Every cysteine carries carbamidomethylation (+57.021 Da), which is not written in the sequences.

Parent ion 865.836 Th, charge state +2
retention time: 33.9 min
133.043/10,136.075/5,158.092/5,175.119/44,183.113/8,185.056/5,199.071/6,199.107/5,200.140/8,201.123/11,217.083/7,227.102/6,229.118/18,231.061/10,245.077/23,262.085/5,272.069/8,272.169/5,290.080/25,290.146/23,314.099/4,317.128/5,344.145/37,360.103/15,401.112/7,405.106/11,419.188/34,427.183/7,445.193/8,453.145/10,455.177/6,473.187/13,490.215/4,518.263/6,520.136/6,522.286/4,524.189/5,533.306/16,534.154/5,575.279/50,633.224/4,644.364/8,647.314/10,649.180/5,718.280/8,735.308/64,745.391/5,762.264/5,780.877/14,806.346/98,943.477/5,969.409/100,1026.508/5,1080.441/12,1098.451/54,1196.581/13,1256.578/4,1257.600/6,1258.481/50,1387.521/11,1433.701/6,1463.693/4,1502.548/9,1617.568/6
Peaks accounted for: 175.119 y1; 290.146 y2; 419.188 y3; 575.279 y5; 735.308 y6; 806.346 y7; 969.409 y8; 1098.451 y9; 1258.481 y10; 1387.521 y11; 1502.548 y12; 1617.568 y13; 229.118 b2; 344.145 b3; 473.187 b4; 633.224 b5; 762.264 b6; 158.092 y1-NH3; 718.280 y6-NH3; 1080.441 y9-H2O; 455.177 b4-H2O; 201.123 a2; 445.193 a4; 217.083 int(DE-CO); 231.061 int(DD); 245.077 int(DE); 262.085 int(EC-CO); 272.069 int(EC-H2O); 290.080 int(EC); 317.128 int(CGV); 360.103 int(DDE); 405.106 int(DEC); 453.145 int(CEY); 520.136 int(DDEC); 133.043 C(cam) immonium; 136.075 Y immonium
Call: LDDECEYACGVEDR
Conf.: 99%
Competing matches: n/a
Mods: only the fixed ones
Explained intensity: 81%
Measured neutral mass: 1729.657 Da

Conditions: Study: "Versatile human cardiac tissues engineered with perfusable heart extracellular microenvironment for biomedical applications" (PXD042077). Biological source: Sus scrofa domesticus. Sample conditions: material: decellularized heart extracellular matrix hydrogel. Proteins were cut into peptides with trypsin. Acquisition details: instrument Q Exactive HF, fragmentation HCD.